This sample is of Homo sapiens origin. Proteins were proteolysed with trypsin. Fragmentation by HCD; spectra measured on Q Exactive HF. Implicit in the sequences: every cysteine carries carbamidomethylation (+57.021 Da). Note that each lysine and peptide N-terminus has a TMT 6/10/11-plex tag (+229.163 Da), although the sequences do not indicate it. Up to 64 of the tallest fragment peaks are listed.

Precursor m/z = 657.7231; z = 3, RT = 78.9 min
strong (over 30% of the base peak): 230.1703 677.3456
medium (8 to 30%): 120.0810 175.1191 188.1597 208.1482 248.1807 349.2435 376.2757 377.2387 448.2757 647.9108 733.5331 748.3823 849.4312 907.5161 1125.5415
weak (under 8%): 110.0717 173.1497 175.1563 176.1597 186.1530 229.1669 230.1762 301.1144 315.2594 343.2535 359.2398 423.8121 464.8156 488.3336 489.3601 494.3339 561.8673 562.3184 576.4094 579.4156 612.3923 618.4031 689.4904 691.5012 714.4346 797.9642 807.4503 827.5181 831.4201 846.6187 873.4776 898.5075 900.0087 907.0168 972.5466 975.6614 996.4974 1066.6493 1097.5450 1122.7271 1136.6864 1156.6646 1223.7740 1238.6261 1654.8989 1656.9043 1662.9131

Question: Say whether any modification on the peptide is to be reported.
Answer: No, there is none to report.

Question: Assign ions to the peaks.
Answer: 376.2757 (y1) | 733.5331 (y2) | 846.6187 (y3) | 423.8121 (y3^2) | 975.6614 (y4) | 488.3336 (y4^2) | 1122.7271 (y5) | 561.8673 (y5^2) | 1223.7740 (y6) | 612.3923 (y6^2) | 647.9108 (y7^2) | 797.9642 (y10^2) | 377.2387 (b1) | 448.2757 (b2) | 562.3184 (b3) | 677.3456 (b4) | 748.3823 (b5) | 849.4312 (b6) | 996.4974 (b7) | 1125.5415 (b8) | 1238.6261 (b9) | 831.4201 (b6-H2O) | 349.2435 (a1) | 1097.5450 (a8) | 301.1144 (internal AND) | 120.0810 (imm. F) | 230.1703 (cleaved tag)

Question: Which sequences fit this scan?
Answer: FANDATFEIKK (0.99)

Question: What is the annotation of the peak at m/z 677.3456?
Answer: The ion b4 accounts for m/z 677.3456: the first 4 residues (FAND), charge 1+.